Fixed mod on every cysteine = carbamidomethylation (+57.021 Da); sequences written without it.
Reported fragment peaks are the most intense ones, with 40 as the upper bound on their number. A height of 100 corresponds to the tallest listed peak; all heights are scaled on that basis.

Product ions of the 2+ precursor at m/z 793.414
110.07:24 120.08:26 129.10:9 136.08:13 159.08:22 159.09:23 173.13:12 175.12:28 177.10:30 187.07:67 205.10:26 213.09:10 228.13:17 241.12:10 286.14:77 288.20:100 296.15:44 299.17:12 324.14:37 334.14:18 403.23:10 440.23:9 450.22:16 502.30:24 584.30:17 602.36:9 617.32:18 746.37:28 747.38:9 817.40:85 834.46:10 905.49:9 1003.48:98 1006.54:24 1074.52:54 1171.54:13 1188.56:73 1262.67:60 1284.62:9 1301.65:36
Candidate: GFEFVTASALISESK
Probability correct: 90%
Modified residues: none; Chemical formula: C72H112N16O24; Theoretical neutral mass: 1584.8035 Da; Cleavages seen: 6 of 14; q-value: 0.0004; From protein: Protein SON (Son, Q9QX47); Taxon: Mus musculus
Annotation:
ion	m/z
y4	450.22
y8	834.46
y9	905.49
y10	1006.54
b2	205.10
b3	334.14
y1-H2O	129.10
a2	177.10
imm. F	120.08

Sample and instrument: organism=Mus musculus. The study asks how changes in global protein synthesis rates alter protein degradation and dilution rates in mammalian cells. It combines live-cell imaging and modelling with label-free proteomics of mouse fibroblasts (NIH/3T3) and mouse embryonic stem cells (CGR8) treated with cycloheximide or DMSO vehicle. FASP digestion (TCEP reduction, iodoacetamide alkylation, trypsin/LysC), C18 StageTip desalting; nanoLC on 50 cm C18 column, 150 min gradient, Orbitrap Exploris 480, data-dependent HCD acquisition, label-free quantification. Digestion of the proteins employed trypsin. Tandem mass spectra were obtained on Orbitrap Exploris 480 by means of HCD fragmentation.